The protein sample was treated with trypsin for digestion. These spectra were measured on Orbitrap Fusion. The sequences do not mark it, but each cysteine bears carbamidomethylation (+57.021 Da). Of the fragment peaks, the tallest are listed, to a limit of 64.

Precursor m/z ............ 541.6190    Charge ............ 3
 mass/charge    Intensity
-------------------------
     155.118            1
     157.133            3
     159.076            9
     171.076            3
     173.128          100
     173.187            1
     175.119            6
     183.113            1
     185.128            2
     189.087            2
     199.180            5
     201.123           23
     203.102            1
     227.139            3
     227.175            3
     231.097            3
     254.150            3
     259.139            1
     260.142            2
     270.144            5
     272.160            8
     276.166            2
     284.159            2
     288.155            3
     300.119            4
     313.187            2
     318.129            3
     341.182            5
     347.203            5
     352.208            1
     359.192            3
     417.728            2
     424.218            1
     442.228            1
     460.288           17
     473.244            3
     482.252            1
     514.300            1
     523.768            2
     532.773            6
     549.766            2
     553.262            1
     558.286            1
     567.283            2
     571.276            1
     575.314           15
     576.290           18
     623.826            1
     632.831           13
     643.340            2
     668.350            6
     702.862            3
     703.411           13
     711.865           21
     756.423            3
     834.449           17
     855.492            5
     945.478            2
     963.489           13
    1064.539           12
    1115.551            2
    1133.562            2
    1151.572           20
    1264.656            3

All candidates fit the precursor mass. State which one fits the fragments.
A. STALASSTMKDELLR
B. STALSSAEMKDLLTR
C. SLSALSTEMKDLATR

C, which is SLSALSTEMKDLATR. Matched ions (b and y): 2 for A, 3 for B and 22 for C.

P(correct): 99%
Annotation: 173.128 -> a2 | 201.123 -> b2 | 711.865 -> y13(2+) | 1151.572 -> y10 | 576.290 -> y10(2+) | 460.288 -> y4 | 834.449 -> y7 | 575.314 -> y5 | 703.411 -> y6 | 632.831 -> y11(2+) | 963.489 -> y8 | 1064.539 -> y9 | 159.076 -> internal SA | 272.160 -> internal LSA | 532.773 -> y9(2+) | 175.119 -> y1 | 668.350 -> y12(2+) | 347.203 -> y3 | 270.144 -> b3-18 | 341.182 -> b4-18 | 300.119 -> internal STE-18 | 288.155 -> b3 | 254.150 -> internal LSA-18 | 157.133 -> internal AL-28 | 1264.656 -> y11 | 359.192 -> b4 | 171.076 -> internal ST-18 | 318.129 -> internal STE | 473.244 -> y8-18(2+) | 702.862 -> y13-18(2+) | 231.097 -> internal TE | 417.728 -> y7(2+) | 276.166 -> y2 | 185.128 -> internal AL | 567.283 -> y10-18(2+) | 1133.562 -> y10-18 | 945.478 -> y8-18 | 523.768 -> y9-18(2+) | 189.087 -> internal ST | 260.142 -> internal MK | 623.826 -> y11-18(2+) | 558.286 -> y5-17 | 259.139 -> y2-17 | 482.252 -> y8(2+) | 352.208 -> y6(2+) | 183.113 -> b2-18 | 203.102 -> internal TE-28